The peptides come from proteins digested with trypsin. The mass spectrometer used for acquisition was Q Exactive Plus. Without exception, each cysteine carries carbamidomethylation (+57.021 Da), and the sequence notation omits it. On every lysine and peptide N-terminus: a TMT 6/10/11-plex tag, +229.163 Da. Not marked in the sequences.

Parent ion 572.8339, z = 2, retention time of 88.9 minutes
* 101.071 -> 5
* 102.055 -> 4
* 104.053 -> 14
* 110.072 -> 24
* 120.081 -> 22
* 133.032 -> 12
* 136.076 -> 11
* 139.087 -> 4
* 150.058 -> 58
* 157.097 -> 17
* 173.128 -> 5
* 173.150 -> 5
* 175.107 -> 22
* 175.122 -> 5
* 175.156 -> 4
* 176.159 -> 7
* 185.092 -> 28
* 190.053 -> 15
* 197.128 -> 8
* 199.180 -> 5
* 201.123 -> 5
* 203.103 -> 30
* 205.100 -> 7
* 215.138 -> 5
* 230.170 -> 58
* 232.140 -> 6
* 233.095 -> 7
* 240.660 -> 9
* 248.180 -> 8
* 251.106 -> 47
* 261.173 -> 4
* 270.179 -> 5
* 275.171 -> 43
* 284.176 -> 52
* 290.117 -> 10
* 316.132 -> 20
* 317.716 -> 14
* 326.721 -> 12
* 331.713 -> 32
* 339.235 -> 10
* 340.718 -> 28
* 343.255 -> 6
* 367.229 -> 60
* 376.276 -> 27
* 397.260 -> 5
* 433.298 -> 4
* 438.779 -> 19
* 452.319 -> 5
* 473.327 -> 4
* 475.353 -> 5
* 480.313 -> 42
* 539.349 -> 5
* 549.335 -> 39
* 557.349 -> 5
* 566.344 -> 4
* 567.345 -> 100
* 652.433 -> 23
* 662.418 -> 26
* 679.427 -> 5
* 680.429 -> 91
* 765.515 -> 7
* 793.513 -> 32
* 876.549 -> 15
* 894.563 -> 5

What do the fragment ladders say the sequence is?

The neutral mass is 1143.653 Da for the 2+ precursor at m/z 572.8339.

The b ions, taken from the N-terminus, build up from a proton (1.007):
b1 367.229: +366.222 = H with the terminal +229.16
b2 480.313: +113.084 = L/I
b3 567.345: +87.032 = S
b4 680.429: +113.084 = L/I
b5 793.513: +113.084 = L/I
b6 894.563: +101.050 = T
Last b ion to MH+ minus water: 232.09 = a mass that would fit M + T

Together the steps give HLSLLT<gap 232.09>, with each open stretch written as its mass. Leu and Ile weigh the same, so both are written L.

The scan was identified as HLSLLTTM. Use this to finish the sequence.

232.09: TM, 232.088 by calculation
Peptide mass: 1143.652 Da (calculated).

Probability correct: 0.99
Peak labels: y1 at 150.06 | y2 at 251.11 | b1 at 367.23 | b2 at 480.31 | b3 at 567.35 | b4 at 680.43 | b4^2 at 340.72 | b5 at 793.51 | b5^2 at 397.26 | b6 at 894.56 | y2-H2O at 233.10 | b3-H2O at 549.34 | b4-H2O at 662.42 | b4-H2O^2 at 331.71 | b6-H2O at 876.55 | b6-H2O^2 at 438.78 | a1 at 339.24 | a2 at 452.32 | a3 at 539.35 | a4 at 652.43 | a5 at 765.52 | int(LS-CO) at 173.13 | int(TT-CO) at 175.11 | int(TT-H2O) at 185.09 | int(LT-H2O) at 197.13 | int(LS) at 201.12 | int(TT) at 203.10 | int(LT) at 215.14 | immonium M at 104.05 | immonium H at 110.07 | tag ion at 230.17